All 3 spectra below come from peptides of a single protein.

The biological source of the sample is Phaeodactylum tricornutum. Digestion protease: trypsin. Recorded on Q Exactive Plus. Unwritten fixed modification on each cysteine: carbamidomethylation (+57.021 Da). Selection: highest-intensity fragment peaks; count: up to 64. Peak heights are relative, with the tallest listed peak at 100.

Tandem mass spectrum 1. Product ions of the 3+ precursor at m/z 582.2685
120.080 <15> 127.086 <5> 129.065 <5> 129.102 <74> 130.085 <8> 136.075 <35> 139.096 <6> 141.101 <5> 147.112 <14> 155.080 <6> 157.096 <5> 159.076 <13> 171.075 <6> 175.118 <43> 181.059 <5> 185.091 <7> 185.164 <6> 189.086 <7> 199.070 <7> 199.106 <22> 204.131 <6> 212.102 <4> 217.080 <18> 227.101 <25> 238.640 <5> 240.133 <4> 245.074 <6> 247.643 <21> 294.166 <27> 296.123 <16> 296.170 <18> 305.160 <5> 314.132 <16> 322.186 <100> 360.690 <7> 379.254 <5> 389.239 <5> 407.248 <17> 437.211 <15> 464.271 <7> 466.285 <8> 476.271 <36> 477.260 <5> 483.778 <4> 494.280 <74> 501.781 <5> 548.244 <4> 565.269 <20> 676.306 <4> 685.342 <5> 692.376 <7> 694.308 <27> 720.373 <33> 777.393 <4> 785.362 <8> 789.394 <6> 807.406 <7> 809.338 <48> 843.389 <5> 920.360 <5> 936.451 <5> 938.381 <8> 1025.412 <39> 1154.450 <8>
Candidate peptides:
#1 RHLSPESEDEQDFR | confident
Peak annotations: 120.08: imm(F), 157.10: internal SP-28, 175.12: y1, 185.09: internal SP, 189.09: internal ES-28, 199.07: internal ES-18, 199.11: internal PE-28, 204.13: b3^2, 217.08: internal ES, 227.10: internal PE, 238.64: b4-18^2, 245.07: internal ED, 247.64: b4^2, 294.17: b2, 296.12: internal SPE-18, 296.17: b5^2, 305.16: y2-17, 314.13: internal SPE, 322.19: y2, 360.69: b6^2, 379.25: a3, 389.24: b3-18, 407.25: b3, 437.21: y3, 466.29: a4, 476.27: b4-18, 477.26: b4-17, 494.28: b4, 548.24: y4-17, 565.27: y4, 676.31: y5-18, 692.38: a6, 694.31: y5, 720.37: b6, 789.39: b7-18, 807.41: b7, 809.34: y6, 920.36: y7-18, 936.45: b8, 938.38: y7, 1025.41: y8, 1154.45: y9

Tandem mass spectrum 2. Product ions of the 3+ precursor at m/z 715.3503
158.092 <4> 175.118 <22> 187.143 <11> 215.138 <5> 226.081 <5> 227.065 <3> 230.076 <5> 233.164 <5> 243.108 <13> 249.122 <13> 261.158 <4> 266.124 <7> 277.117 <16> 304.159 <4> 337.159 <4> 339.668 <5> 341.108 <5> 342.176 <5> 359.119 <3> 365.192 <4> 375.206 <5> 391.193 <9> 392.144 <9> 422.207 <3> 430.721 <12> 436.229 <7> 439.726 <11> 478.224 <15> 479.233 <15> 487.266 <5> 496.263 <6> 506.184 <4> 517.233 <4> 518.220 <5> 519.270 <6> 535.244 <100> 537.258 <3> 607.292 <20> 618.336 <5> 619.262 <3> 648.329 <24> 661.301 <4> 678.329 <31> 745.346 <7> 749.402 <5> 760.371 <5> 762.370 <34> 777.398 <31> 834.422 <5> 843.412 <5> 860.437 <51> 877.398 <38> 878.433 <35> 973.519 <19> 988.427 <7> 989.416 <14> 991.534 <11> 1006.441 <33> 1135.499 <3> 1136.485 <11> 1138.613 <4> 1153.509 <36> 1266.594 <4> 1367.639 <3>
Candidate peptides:
#1 NQVHQAVTIFEDNLGSSER | confident
Peak annotations: 158.09: y1-17, 175.12: y1, 187.14: internal TI-28, 215.14: internal TI, 226.08: b2-17, 230.08: internal DN, 233.16: internal IF-28, 243.11: b2, 249.12: internal FE-28, 261.16: internal IF, 266.12: internal HQ, 277.12: internal FE, 304.16: y2, 337.16: internal HQA, 339.67: b6^2, 341.11: internal EDN-18, 342.18: b3, 359.12: internal EDN, 365.19: internal QVH, 391.19: y3, 392.14: internal FED, 430.72: b8-18^2, 436.23: internal VHQA, 439.73: b8^2, 478.22: y4, 479.23: b4, 487.27: b9-18^2, 496.26: b9^2, 506.18: internal FEDN, 517.23: y5-18, 518.22: y5-17, 535.24: y5, 607.29: b5, 648.33: y6, 661.30: b6-17, 678.33: b6, 745.35: y7-17, 749.40: a7, 760.37: b7-17, 762.37: y7, 777.40: b7, 860.44: b8-18, 877.40: y8, 973.52: b9-18, 988.43: y9-18, 989.42: y9-17, 991.53: b9, 1006.44: y9, 1135.50: y10-18, 1136.49: y10-17, 1153.51: y10, 1266.59: y11, 1367.64: y12

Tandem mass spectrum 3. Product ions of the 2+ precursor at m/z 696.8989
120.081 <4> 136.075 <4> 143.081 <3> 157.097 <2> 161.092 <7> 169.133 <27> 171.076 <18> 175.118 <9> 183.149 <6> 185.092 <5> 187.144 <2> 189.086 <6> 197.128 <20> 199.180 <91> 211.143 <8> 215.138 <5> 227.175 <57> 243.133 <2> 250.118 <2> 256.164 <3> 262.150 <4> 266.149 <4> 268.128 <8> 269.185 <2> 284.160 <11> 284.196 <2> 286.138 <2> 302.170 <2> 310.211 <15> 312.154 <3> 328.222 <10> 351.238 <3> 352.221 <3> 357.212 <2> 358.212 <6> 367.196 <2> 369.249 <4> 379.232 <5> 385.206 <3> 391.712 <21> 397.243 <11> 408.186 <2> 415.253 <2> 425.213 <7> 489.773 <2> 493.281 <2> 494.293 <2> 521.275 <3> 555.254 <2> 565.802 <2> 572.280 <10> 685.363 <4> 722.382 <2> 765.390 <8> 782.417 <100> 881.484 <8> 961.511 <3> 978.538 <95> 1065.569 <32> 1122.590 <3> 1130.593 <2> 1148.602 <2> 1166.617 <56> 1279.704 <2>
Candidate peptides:
#1 LLTSPVPLFYSR | confident
Peak annotations: 120.08: imm(F), 136.08: imm(Y), 157.10: internal SP-28, 161.09: internal TS-28, 169.13: internal PV-28, 171.08: internal TS-18, 175.12: y1, 183.15: internal PL-28, 185.09: internal SP, 187.14: internal LT-28, 189.09: internal TS, 197.13: internal PV, 199.18: a2, 211.14: internal PL, 215.14: internal LT, 227.18: b2, 262.15: y2, 266.15: internal SPV-18, 268.13: internal TSP-18, 284.16: internal SPV, 286.14: internal TSP, 302.17: internal LTS, 310.21: b3-18, 328.22: b3, 358.21: internal PLF, 385.21: internal TSPV, 391.71: y6^2, 397.24: b4-18, 408.19: y3-17, 415.25: b4, 425.21: y3, 489.77: y8^2, 494.29: b5-18, 521.28: internal PLFY, 555.25: y4-17, 572.28: y4, 685.36: y5, 765.39: y6-17, 782.42: y6, 881.48: y7, 961.51: y8-17, 978.54: y8, 1065.57: y9, 1148.60: y10-18, 1166.62: y10, 1279.70: y11

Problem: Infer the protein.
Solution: Uncharacterized protein (PHATRDRAFT_46336, B7G0V7).

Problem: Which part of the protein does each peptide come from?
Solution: RHLSPESEDEQDFR (225-238), NQVHQAVTIFEDNLGSSER (282-300), LLTSPVPLFYSR (301-312).

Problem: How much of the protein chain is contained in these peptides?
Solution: Residues covered: 45; residues in the protein: 455; coverage: 10%.